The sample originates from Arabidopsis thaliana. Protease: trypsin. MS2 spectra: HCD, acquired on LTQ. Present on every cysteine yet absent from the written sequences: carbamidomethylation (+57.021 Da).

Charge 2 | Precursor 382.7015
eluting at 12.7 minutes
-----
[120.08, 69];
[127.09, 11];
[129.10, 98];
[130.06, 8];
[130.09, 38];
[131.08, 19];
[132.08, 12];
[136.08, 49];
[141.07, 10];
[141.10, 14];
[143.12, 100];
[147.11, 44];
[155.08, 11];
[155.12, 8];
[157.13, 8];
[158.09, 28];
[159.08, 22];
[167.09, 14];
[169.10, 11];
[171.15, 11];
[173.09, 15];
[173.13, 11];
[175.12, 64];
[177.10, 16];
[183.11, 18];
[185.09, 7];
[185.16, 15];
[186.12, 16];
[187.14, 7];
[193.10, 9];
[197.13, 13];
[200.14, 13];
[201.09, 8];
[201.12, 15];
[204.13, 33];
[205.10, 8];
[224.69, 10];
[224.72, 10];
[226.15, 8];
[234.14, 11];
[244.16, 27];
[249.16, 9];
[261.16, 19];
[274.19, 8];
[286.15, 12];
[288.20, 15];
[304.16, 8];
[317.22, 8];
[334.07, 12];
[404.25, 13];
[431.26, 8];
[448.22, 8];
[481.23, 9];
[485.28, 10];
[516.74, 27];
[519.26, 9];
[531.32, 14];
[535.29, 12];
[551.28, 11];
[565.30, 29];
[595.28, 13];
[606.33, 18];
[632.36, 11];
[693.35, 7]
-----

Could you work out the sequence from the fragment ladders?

With m/z 382.7015 and charge 2+, the precursor has a neutral mass of 763.388 Da.

y series from the C-terminal end, starting value H2O + H+ (19.018):
y1 147.11: +128.09 = K
y2 204.13: +57.02 = G
y3 317.22: +113.09 = L/I
y4 404.25: +87.03 = S
y5 535.29: +131.04 = M
y6 606.33: +71.04 = A
y7 693.35: +87.02 = S
Between the last y ion and the whole peptide (MH+): 71.05 = A

The peptide comes out as ASAMSLGK, calculated mass 763.390 Da. These steps cannot tell L from I.

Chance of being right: 0.99
Labelled peaks: 147.11 is y1, 204.13 is y2, 317.22 is y3, 404.25 is y4, 535.29 is y5, 606.33 is y6, 693.35 is y7, 159.08 is b2, 129.10 is y1-H2O, 130.09 is y1-NH3, 186.12 is y2-H2O, 141.07 is b2-H2O, 131.08 is a2